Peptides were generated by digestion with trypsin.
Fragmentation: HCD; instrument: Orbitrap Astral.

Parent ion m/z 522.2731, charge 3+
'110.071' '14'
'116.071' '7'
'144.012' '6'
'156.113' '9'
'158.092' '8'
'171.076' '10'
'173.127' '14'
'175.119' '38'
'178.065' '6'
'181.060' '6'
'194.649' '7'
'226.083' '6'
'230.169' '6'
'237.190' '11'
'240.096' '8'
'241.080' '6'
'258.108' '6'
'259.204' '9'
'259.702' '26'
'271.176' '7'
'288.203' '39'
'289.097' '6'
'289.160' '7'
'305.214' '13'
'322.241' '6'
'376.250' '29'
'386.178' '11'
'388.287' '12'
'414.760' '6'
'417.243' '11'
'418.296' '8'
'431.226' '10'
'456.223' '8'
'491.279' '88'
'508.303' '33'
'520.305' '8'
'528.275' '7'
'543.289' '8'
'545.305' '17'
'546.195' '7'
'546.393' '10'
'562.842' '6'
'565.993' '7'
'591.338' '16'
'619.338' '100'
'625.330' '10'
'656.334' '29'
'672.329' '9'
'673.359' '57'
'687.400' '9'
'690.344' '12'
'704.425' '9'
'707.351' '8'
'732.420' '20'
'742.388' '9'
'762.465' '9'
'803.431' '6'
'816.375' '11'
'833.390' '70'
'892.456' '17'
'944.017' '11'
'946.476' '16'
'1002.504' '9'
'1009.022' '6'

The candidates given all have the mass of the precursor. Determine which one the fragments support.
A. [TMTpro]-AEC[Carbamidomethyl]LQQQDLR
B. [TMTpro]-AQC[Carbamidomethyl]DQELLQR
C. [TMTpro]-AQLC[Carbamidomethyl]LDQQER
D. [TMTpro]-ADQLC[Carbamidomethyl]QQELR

The answer is D, [TMTpro]-ADQLC[Carbamidomethyl]QQELR. How many b and y ions match? 3 for A, 2 for B, 2 for C and 12 for D.

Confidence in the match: firm
Fragment matches: y1-NH3 158.09; y1 175.12; internal QE-H2O 240.10; internal QE 258.11; y2-NH3 271.18; y2 288.20; internal C[Carbamidomethyl]Q 289.10; tag ion 305.21; b1 376.25; y3 417.24; b2 491.28; y4-NH3 528.28; y4 545.31; internal C[Carbamidomethyl]QQE 546.20; a3 591.34; b3 619.34; y5-NH3 656.33; y5 673.36; a4 704.43; b4 732.42; y6-NH3 816.38; y6 833.39; b5 892.46; y7 946.48; b6-H2O 1002.50